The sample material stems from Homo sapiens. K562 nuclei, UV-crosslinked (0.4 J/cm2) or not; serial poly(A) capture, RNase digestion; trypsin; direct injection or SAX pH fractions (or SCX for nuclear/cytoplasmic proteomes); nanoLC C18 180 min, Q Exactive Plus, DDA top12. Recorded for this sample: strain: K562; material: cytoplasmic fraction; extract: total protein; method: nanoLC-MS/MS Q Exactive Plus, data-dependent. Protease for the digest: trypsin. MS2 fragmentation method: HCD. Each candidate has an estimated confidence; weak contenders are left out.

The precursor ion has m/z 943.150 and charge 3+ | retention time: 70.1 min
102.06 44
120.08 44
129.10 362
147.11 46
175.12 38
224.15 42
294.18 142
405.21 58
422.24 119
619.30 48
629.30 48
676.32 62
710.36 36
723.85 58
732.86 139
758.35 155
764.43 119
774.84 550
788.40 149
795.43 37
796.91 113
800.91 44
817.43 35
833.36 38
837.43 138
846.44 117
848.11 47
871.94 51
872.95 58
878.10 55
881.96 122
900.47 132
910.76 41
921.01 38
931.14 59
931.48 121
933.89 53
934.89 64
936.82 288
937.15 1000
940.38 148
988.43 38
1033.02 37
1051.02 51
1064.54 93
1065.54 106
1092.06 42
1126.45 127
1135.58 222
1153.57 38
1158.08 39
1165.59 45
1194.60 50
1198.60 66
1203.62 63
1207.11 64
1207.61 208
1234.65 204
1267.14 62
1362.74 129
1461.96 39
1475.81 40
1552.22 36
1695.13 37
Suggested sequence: EGVKTENNDHINLKVAGQDGSVVQFK via the M+1 peak
Posterior probability: 90%
Other candidates: none found
Formula: C121H196N36O42
Calculated mass: 2825.4308 Da
Explained intensity: 65%
Protein: Small ubiquitin-related modifier 2 (SUMO2, P61956)
Location: 8-33
Organism: Homo sapiens
Measured neutral mass: 2826.428 Da (M+1 peak)
Residues whose order the peaks leave open: E1-K4, T5-E6, N7-I11, G17-D19, G20-V22
Assignments:
p-NH3^3+ 937.15
y1-H2O 129.10
p-H2O^3+ 936.82
y11 1135.58
y22^2+ M+1 1207.61
y12 1234.65
b14-NH3^2+ 788.40
y2 294.18
b13^2+ 732.86
b15-H2O^2+ 837.43
y13 1362.74
b16^2+ 881.96
y3 422.24
y7 764.43
b15^2+ 846.44
b14^2+ 796.91
y10 1064.54
y22-NH3^2+ 1198.60
y22^2+ 1207.11
b24^2+ 1267.14
b12^2+ 676.32
b13-H2O^2+ 723.85
y3-NH3 405.21
b16-H2O^2+ 872.95
b23-NH3^2+ 1194.60
b11^2+ 619.30
y1 147.11
a1 102.06
Imm-F 120.08
y20^2+ 1092.06
y14 1475.81
b22^2+ 1153.57
y15^2+ 795.43